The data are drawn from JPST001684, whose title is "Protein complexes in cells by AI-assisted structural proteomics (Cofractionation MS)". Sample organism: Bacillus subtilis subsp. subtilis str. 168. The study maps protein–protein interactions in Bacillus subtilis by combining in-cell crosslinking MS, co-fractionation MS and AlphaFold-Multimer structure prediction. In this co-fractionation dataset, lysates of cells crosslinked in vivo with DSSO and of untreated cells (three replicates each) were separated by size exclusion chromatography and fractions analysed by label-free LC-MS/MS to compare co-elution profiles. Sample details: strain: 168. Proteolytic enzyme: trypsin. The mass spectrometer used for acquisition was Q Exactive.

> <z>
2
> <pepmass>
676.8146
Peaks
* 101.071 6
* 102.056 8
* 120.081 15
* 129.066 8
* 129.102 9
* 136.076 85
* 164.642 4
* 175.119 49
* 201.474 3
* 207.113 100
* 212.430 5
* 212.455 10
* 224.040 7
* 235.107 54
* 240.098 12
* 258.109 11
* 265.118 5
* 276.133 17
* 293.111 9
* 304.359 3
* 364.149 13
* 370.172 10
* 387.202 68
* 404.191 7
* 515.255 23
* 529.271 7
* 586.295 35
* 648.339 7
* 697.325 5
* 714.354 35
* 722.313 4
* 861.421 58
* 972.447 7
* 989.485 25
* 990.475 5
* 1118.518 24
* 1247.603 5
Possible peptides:
1. AYEQFQAQPDR [99%]
Mods: none; Chemical formula: C59H85N17O20; Calculated mass: 1351.6157 Da; Share of listed intensity explained: 90%; Cleavages seen: 8 of 10; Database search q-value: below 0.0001; Source protein: NAD-dependent malic enzyme 2 (maeA, P45868); Position in protein: 78-88; Protein's organism: Bacillus subtilis; Measured neutral mass: 1351.615 Da; Order not shown by the fragments: A1-Y2, P9-D10
Peak labels: a2 = 207.113 | Imm-Y = 136.076 | y3 = 387.202 | y7 = 861.421 | b2 = 235.107 | y1 = 175.119 | y6 = 714.354 | y5 = 586.295 | y8 = 989.485 | y9 = 1118.518 | y4 = 515.255 | internal-QF = 276.133 | Imm-F = 120.081 | b3 = 364.149 | internal-EQ-H2O = 240.098 | internal-EQ = 258.109 | y3-NH3 = 370.172 | internal-YE = 293.111 | Imm-E = 102.056 | internal-QFQ = 404.191 | y8-NH3 = 972.447 | Imm-Q = 101.071 | internal-YE-CO = 265.118 | y6-NH3 = 697.325